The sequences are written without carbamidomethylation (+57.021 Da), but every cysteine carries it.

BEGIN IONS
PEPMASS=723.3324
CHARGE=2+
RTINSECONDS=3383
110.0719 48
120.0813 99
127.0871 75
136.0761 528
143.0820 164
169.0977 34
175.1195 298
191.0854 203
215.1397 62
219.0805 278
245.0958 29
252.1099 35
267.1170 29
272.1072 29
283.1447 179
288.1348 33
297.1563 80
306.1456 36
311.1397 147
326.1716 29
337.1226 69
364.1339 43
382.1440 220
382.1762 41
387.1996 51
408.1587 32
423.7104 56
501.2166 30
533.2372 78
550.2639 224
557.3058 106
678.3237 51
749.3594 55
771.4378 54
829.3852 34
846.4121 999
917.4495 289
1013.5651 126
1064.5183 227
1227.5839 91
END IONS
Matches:
1. SMYFAPAQPYDR [0.99]
Mods: none
Formula: C66H92N16O19S
Matched intensity: 80%
Cleavages seen: 8 of 11
Precursor neutral mass: 1444.650 Da
Specificity: one end was not made by the enzyme
Residues whose order the peaks leave open: S1-M2, P9-D11
Explained peaks: 846.4121 [y(7)]; 136.0761 [imm Y]; 175.1195 [y(1)]; 917.4495 [y(8)]; 219.0805 [b(2)]; 1064.5183 [y(9)]; 550.2639 [y(4)]; 382.1440 [b(3)]; 191.0854 [a(2)]; 283.1447 [internal YF-CO]; 311.1397 [internal YF]; 120.0813 [imm F]; 1227.5839 [y(10)]; 297.1563 [internal PAQ]; 533.2372 [y(4)-NH3]; 423.7104 [y(7)^2]; 749.3594 [y(6)]; 678.3237 [y(5)]; 364.1339 [b(3)-H2O]; 382.1762 [internal YFA]; 169.0977 [internal AP]; 829.3852 [y(7)-NH3]

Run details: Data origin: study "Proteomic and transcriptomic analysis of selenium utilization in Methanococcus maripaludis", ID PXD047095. Organism of origin: Methanococcus maripaludis. Sample conditions: strain: JJ (DSM 2067); genome: CP026606; material: cells; medium: McSe medium. Digest: trypsin. These are HCD spectra acquired on Q Exactive.